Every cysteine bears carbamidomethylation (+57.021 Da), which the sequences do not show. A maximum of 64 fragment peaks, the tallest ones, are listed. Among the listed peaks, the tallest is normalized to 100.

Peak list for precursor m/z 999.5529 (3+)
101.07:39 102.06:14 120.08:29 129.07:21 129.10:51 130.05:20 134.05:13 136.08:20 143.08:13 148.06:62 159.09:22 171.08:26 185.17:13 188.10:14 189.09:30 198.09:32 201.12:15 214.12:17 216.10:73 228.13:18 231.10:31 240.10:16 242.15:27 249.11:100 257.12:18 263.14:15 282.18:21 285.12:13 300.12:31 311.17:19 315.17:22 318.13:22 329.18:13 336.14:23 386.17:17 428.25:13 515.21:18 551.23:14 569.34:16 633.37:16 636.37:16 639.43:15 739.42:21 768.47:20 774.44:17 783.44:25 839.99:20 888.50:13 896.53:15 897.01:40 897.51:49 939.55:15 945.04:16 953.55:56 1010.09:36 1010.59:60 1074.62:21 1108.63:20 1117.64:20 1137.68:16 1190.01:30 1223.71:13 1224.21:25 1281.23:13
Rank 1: KRQILEQLQQQTALNLIQSLVNTSTE
Assignment confidence: very high, 99%
PTMs: none; Calculated mass: 2995.6302 Da; Share of listed intensity explained: 73%; Backbone bonds with an ion: 15 of 25; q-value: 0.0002
Marked peaks:
- immonium Q, 101.07
- immonium E, 102.06
- y1-H2O, 130.05
- y1, 148.06
- int TS-H2O, 171.08
- int QS-CO, 188.10
- int TS, 189.09
- int QS-H2O, 198.09
- int SL, 201.12
- int VN, 214.12
- int QS, 216.10
- int LN, 228.13
- y2-H2O, 231.10
- int QI, 242.15
- y2, 249.11
- int QQ, 257.12
- int IQS-H2O, 311.17
- int VNT, 315.17
- y3-H2O, 318.13
- int IQS, 329.18
- y3, 336.14
- int QSLV, 428.25
- y5, 551.23
- b9++, 569.34
- b10++, 633.37
- b5, 639.43
- b6, 768.47
- b13-H2O++, 774.44
- b13++, 783.44
- b14++, 839.99
- b15-NH3++, 888.50
- b7, 896.53
- b15++, 897.01
- b15++ isotope, 897.51
- b16-NH3++, 945.04
- b16++, 953.55
- b17++, 1010.09
- b17++ isotope, 1010.59
- b19-H2O++, 1108.63
- b19++, 1117.64
- b9, 1137.68
- b21++, 1223.71
- b21++ isotope, 1224.21

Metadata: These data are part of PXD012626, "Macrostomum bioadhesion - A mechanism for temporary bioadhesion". The sample under study is from Macrostomum lignano. Experimental condition: strain: DV1; material: tail tissue; extract: deglycosylated. The proteins had been digested by Lys-N. MS instrument: Q Exactive | fragmentation: HCD.